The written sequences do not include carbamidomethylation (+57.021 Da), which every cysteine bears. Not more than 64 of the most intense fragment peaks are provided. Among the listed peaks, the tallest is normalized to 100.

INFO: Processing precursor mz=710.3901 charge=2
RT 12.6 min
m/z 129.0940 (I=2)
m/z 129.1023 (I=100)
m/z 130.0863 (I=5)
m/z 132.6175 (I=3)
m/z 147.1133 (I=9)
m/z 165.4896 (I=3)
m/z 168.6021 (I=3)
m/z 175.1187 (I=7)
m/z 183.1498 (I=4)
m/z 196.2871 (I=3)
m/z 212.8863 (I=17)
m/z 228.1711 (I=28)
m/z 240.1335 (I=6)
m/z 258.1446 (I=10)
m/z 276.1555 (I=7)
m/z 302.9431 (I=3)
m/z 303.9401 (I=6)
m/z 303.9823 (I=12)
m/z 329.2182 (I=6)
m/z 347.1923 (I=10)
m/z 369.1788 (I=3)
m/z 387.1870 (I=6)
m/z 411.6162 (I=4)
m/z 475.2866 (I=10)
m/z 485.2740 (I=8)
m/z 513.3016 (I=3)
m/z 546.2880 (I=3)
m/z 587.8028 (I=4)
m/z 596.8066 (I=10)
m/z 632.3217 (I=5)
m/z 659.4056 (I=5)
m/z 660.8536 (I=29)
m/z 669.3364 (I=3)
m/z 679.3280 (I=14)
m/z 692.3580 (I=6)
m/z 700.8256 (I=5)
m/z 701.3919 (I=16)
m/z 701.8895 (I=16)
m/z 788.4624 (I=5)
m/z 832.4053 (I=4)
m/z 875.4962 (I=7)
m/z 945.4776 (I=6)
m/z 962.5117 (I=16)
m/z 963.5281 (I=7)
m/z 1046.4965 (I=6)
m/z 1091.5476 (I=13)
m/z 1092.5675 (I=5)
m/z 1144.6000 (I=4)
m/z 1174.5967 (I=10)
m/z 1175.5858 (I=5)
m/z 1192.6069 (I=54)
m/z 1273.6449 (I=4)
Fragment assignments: 129.10 y1-H2O; 1192.61 y11; 660.85 y12^2; 228.17 b2; 962.51 y9; 701.89 p-H2O^2+i; 701.39 p-H2O^2; 1091.55 y10; 475.29 y4; 1174.60 y11-H2O; 596.81 y11^2; 258.14 y2-H2O; 347.19 y3; 147.11 y1; 276.16 y2; 875.50 y8; 945.48 b9; 329.22 b3; 788.46 y7; 1175.59 y11-NH3; 632.32 b6; 659.41 y6; 130.09 y1-NH3; 587.80 y11-H2O^2; 1144.60 b11; 832.41 b8; 1273.64 b12; 546.29 y10^2
Best match: VKTESSEALKAEK
Estimated confidence: 0.99
PTMs: none | Chemical formula: C60H106N16O23 | Theoretical neutral mass: 1418.7617 Da | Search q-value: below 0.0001 | Residues the ladder does not order: none

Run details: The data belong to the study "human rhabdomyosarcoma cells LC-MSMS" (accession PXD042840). Source organism: Homo sapiens. Conditions of this sample: strain: RD cell line; EV-A71 strain H; material: cells; medium: DMEM with 2% FBS; treatment: EV-A71 infection + vehicle (PBS); dose: MOI 0.01; time: 24 h. Digestion protease: trypsin. Acquired on Q Exactive HF with HCD.